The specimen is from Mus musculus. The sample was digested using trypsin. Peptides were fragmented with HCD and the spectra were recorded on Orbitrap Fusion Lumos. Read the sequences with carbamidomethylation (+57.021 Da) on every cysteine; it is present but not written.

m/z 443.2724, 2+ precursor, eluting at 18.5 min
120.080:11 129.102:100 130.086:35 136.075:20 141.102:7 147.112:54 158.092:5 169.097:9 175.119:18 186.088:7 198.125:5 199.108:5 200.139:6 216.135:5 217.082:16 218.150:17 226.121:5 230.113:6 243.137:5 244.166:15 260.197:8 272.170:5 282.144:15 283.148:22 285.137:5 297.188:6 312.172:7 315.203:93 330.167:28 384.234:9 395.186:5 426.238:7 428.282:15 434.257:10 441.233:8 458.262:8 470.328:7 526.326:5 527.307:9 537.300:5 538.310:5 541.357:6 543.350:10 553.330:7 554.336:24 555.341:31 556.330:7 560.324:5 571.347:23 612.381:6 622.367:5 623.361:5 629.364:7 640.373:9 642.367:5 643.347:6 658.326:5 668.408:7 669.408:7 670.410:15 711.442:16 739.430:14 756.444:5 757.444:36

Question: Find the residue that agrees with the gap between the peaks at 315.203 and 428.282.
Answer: The spacing comes out at 113.079. That corresponds to leucine or isoleucine (L/I), residue mass 113.084.

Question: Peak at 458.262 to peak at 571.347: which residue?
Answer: Observed 113.085, residue mass 113.084, matched to leucine or isoleucine (L/I).

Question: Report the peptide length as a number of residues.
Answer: Its length is 8 residues.

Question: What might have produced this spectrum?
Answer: KSELLPAK [99%]

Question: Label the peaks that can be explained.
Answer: 129.102 y1-18; 130.086 y1-17; 147.112 y1; 198.125 b2-18; 199.108 b2-17; 200.139 y2-18; 216.135 b2; 218.150 y2; 315.203 y3; 330.167 internal-SEL; 428.282 y4; 441.233 b4-17; 458.262 b4; 543.350 a5; 553.330 b5-18; 571.347 b5; 668.408 b6; 670.410 y6; 711.442 a7; 739.430 b7; 757.444 y7